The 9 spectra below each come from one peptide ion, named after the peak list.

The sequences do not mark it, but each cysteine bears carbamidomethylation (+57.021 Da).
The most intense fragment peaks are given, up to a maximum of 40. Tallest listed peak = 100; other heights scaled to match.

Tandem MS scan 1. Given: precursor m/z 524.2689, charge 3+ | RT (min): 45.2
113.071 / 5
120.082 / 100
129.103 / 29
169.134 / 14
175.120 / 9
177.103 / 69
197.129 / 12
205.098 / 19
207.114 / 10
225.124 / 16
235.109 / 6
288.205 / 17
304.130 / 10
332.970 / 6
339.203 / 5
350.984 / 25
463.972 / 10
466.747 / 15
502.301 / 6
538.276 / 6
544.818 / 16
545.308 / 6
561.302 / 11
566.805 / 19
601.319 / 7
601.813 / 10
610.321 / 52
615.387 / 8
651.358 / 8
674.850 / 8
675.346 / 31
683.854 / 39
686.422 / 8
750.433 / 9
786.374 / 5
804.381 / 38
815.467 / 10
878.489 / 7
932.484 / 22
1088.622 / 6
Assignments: {"175.120": "y1", "288.205": "y2", "561.302": "y5", "675.346": "y6", "804.381": "y7", "932.484": "y8", "466.747": "y8++", "566.805": "y10++", "610.321": "y11++", "683.854": "y12++", "205.098": "b2", "786.374": "y7-H2O", "601.319": "y11-H2O++", "601.813": "y11-NH3++", "674.850": "y12-H2O++", "177.103": "a2", "207.114": "FS-CO internal", "235.109": "FS internal", "120.082": "F immonium"}
Candidate sequences: {"GFFSSLKENGSQ[Deamidated]LR": "85%", "GFFSSLKEN[Deamidated]GSQLR": "15%"}
The peaks do not settle the modification site.
Source protein: Endoplasmic reticulum aminopeptidase 1 (ERAP1, Q9NZ08); Residues: 893-906

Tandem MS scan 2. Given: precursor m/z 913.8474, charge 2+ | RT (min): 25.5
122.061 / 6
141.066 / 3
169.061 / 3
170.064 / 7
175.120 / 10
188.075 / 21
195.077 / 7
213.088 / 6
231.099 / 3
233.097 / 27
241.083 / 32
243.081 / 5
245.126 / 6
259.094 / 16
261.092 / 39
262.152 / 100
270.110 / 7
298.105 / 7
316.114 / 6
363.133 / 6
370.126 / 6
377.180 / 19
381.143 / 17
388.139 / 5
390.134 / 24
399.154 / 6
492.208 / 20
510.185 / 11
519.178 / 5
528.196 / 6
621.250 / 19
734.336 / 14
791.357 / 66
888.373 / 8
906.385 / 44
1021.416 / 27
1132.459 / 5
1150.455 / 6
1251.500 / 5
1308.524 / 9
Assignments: {"175.120": "y1", "262.152": "y2", "377.180": "y3", "492.208": "y4", "621.250": "y5", "734.336": "y6", "791.357": "y7", "906.385": "y8", "1021.416": "y9", "1150.455": "y10", "1251.500": "y11", "1308.524": "y12", "261.092": "b2", "390.134": "b3", "519.178": "b4", "245.126": "y2-NH3", "888.373": "y8-H2O", "243.081": "b2-H2O", "233.097": "a2", "213.088": "TE-H2O internal", "231.099": "TE internal", "241.083": "EE-H2O internal", "259.094": "EE internal", "298.105": "EEG-H2O internal", "316.114": "EEG internal", "370.126": "EEE-H2O internal", "388.139": "EEE internal"}
Candidate sequences: {"MEEEGTEDN[Deamidated]GLEDDSR": "99%"}
Source protein: Scaffold attachment factor B2 (SAFB2, Q14151); Residues: 95-110

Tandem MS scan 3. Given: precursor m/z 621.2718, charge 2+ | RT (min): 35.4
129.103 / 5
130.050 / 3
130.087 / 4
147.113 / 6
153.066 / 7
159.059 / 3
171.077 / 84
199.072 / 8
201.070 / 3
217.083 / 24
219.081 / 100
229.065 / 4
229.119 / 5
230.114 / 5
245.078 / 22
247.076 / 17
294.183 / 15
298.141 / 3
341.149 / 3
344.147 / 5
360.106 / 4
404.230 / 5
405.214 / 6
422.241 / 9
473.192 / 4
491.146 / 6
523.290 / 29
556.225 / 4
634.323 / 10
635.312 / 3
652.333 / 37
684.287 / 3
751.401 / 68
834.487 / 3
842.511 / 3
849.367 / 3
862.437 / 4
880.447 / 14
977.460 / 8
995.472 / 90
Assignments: {"147.113": "y1", "294.183": "y2", "422.241": "y3", "523.290": "y4", "652.333": "y5", "751.401": "y6", "880.447": "y7", "995.472": "y8", "247.076": "b2", "491.146": "b4", "129.103": "y1-H2O", "130.087": "y1-NH3", "404.230": "y3-H2O", "405.214": "y3-NH3", "634.323": "y5-H2O", "635.312": "y5-NH3", "862.437": "y7-H2O", "977.460": "y8-H2O", "229.065": "b2-H2O", "219.081": "a2", "217.083": "N[Deamidated]E-CO internal", "229.119": "EV internal", "230.114": "TQ internal", "245.078": "N[Deamidated]E internal", "344.147": "N[Deamidated]EV internal", "473.192": "N[Deamidated]EVE internal"}
Candidate sequences: {"DMN[Deamidated]EVETQFK": "99%"}
Source protein: Endoplasmic reticulum aminopeptidase 1 (ERAP1, Q9NZ08); Residues: 691-700

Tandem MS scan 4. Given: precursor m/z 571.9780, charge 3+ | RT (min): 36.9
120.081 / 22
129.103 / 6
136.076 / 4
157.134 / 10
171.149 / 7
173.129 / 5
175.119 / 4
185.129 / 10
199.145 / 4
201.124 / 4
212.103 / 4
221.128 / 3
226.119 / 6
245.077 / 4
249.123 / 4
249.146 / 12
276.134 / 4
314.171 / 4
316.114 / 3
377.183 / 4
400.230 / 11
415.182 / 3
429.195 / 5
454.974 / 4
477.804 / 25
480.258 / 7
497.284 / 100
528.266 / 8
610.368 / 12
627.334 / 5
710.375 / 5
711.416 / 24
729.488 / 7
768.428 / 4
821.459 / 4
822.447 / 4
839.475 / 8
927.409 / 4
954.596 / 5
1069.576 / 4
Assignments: {"175.119": "y1", "400.230": "y3", "497.284": "y4", "249.146": "y4++", "610.368": "y5", "711.416": "y6", "839.475": "y7", "185.129": "b2", "314.171": "b3", "429.195": "b4", "528.266": "b5", "627.334": "b6", "480.258": "y4-NH3", "821.459": "y7-H2O", "822.447": "y7-NH3", "1069.576": "y9-H2O", "710.375": "b7-H2O", "157.134": "a2", "171.149": "VV-CO internal", "173.129": "VT-CO internal", "199.145": "VV internal", "201.124": "VT internal", "221.128": "TF-CO internal", "226.119": "PQ internal", "245.077": "ED internal", "249.123": "TF internal", "276.134": "FQ internal", "316.114": "AED internal", "377.183": "TFQ internal", "415.182": "AEDV internal", "120.081": "F immonium"}
Candidate sequences: {"LAEDVVTFQTLPPQR": "99%"}
Source protein: Exportin-5 (XPO5, Q9HAV4); Residues: 160-174

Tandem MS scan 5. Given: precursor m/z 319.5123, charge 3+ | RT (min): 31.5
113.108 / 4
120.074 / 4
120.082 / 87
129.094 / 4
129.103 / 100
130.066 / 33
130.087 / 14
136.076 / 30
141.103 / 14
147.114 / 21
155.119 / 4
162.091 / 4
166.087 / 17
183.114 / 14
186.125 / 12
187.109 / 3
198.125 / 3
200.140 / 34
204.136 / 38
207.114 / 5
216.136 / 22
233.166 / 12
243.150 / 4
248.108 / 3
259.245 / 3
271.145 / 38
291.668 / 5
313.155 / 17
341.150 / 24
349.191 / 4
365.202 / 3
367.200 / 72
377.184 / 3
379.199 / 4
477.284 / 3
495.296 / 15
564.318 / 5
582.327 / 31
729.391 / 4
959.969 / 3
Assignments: {"147.114": "y1", "204.136": "y2", "367.200": "y3", "495.296": "y4", "582.327": "y5", "291.668": "y5++", "729.391": "y6", "365.202": "y6++", "129.103": "y1-H2O", "130.087": "y1-NH3", "186.125": "y2-H2O", "187.109": "y2-NH3", "349.191": "y3-H2O", "477.284": "y4-H2O", "564.318": "y5-H2O", "200.140": "a2", "198.125": "SK-H2O internal", "216.136": "SK internal", "379.199": "SKY internal", "120.082": "F immonium", "136.076": "Y immonium"}
Candidate sequences: {"NLFSKYGK": "99%"}

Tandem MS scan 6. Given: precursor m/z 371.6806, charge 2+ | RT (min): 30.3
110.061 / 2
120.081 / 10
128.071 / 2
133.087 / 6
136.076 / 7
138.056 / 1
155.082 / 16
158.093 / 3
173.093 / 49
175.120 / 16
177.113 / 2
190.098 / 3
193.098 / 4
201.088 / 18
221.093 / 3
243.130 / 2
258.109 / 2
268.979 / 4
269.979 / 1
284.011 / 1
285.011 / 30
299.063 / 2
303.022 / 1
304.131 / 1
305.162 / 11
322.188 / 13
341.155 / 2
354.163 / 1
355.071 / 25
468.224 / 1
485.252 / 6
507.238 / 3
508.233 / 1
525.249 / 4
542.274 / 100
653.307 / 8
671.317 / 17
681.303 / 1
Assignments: {"175.120": "y1", "322.188": "y2", "485.252": "y3", "542.274": "y4", "671.317": "y5", "201.088": "b2", "258.109": "b3", "158.093": "y1-NH3", "305.162": "y2-NH3", "468.224": "y3-NH3", "525.249": "y4-NH3", "653.307": "y5-H2O", "173.093": "a2", "193.098": "GY-CO internal", "221.093": "GY internal", "120.081": "F immonium", "136.076": "Y immonium"}
Candidate sequences: {"AEGYFR": "99%"}

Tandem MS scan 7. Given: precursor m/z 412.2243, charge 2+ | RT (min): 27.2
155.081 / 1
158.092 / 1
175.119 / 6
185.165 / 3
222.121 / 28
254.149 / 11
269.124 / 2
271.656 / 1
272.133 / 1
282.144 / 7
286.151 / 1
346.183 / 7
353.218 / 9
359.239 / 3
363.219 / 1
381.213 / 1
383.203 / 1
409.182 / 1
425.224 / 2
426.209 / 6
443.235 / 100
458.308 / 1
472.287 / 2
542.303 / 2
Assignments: {"175.119": "y1", "346.183": "y3", "443.235": "y4", "222.121": "y4++", "542.303": "y5", "271.656": "y5++", "282.144": "b3", "381.213": "b4", "158.092": "y1-NH3", "272.133": "y2-NH3", "425.224": "y4-H2O", "426.209": "y4-NH3", "254.149": "a3", "353.218": "a4", "155.081": "PG internal", "269.124": "PGN internal"}
Candidate sequences: {"[Gln->pyro-Glu]-QGIVPGNR": "98%"}

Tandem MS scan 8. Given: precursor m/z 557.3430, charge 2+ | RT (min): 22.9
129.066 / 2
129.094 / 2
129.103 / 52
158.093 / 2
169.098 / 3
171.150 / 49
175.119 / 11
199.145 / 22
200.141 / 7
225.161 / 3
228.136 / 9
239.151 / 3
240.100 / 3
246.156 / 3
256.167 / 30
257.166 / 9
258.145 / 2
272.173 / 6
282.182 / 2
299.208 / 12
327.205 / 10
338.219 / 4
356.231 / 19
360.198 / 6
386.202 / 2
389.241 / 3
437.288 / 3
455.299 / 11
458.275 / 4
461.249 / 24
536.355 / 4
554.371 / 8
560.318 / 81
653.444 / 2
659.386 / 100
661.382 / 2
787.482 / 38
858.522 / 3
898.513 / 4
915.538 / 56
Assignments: {"175.119": "y1", "246.156": "y2", "360.198": "y3", "461.249": "y4", "560.318": "y5", "659.386": "y6", "787.482": "y7", "858.522": "y8", "915.538": "y9", "458.275": "y9++", "199.145": "b2", "256.167": "b3", "327.205": "b4", "455.299": "b5", "554.371": "b6", "653.444": "b7", "158.093": "y1-NH3", "898.513": "y9-NH3", "437.288": "b5-H2O", "536.355": "b6-H2O", "171.150": "a2", "299.208": "a4", "129.066": "GA internal", "200.141": "AK internal", "228.136": "VGA internal", "356.231": "VGAK internal"}
Candidate sequences: {"VVGAKVVTNAR": "99%"}

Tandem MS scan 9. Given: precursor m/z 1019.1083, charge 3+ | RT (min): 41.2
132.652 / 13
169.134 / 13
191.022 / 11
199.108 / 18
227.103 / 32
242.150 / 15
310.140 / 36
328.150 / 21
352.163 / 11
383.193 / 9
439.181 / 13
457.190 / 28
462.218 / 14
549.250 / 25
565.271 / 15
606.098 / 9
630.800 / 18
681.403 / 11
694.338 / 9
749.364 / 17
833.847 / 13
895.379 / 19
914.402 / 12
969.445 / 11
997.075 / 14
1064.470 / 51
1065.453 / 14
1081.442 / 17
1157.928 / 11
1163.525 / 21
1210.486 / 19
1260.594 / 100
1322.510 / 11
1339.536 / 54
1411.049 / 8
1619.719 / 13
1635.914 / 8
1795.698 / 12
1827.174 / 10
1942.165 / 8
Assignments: {"462.218": "y4", "549.250": "y5", "749.364": "y7", "1064.470": "y10", "1163.525": "y11", "1260.594": "y12", "630.800": "y12++", "1619.719": "y15", "242.150": "b2", "565.271": "b5", "895.379": "b8", "1081.442": "b10", "1210.486": "b11", "1339.536": "b12", "833.847": "b15++", "1795.698": "b16", "914.402": "y17-H2O++", "1322.510": "b12-NH3", "199.108": "EP-CO internal", "227.103": "EP internal", "310.140": "PET-H2O internal", "328.150": "PET internal", "383.193": "EPVG internal", "457.190": "EPET internal"}
Candidate sequences: {"LQGEHSQN[Deamidated]GEEEPETEPVGEESISDAEK": "90%", "LQGEHSQ[Deamidated]NGEEEPETEPVGEESISDAEK": "10%"}
The peaks do not settle the modification site.
Source protein: RILP-like protein 1 (RILPL1, Q5EBL4); Residues: 254-281

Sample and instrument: This sample is of Homo sapiens origin. The enzyme used for digestion was trypsin. Fragmented by HCD.